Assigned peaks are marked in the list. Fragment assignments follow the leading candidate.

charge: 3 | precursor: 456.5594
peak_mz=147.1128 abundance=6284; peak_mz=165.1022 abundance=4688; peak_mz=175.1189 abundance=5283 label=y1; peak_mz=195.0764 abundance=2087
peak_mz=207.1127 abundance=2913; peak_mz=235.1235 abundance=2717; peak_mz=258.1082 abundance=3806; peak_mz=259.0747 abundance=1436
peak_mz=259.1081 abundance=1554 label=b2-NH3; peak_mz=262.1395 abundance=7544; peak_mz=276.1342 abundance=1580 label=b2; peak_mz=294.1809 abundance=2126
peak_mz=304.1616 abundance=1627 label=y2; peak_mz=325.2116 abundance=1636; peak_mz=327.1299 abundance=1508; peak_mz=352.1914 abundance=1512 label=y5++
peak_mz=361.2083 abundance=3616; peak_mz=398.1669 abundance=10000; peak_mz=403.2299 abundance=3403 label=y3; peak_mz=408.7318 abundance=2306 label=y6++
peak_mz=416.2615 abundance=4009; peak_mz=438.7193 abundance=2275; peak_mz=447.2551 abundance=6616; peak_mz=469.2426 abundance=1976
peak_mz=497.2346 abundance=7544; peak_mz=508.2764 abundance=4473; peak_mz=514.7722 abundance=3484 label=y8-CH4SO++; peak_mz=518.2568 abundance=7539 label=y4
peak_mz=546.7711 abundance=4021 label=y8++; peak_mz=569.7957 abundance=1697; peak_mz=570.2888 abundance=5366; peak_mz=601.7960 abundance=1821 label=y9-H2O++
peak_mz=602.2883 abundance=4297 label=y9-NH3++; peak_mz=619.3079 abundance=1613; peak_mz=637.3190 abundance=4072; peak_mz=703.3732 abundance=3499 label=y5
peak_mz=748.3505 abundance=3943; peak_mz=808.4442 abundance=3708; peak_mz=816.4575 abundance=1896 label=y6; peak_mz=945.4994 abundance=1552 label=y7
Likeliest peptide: FQM[Oxidation]ELK[Carbamidomethyl]DVER
Confidence in the match: probable, 90%
Precursor mass error: +0.9 ppm
Source protein: DNA repair protein RAD50 (RAD50, Q92878)
Residues: 798-807
Organism: Homo sapiens
Neutral mass: 1366.656 Da
Order not shown by the fragments: F1-Q2

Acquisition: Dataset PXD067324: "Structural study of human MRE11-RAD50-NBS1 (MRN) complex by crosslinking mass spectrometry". organism=Homo sapiens. Sample conditions: material: purified recombinant MRN complex with ATM and DNA; strain: Expi293F (expression host); treatment: BS3 crosslinking with 80 bp dsDNA, ATP and ATM; extract: in-gel trypsin digest. The protease here was trypsin. MS used: Orbitrap Exploris 480. Fragment m/z values are singly charged equivalents where a charge could be assigned, and as recorded otherwise.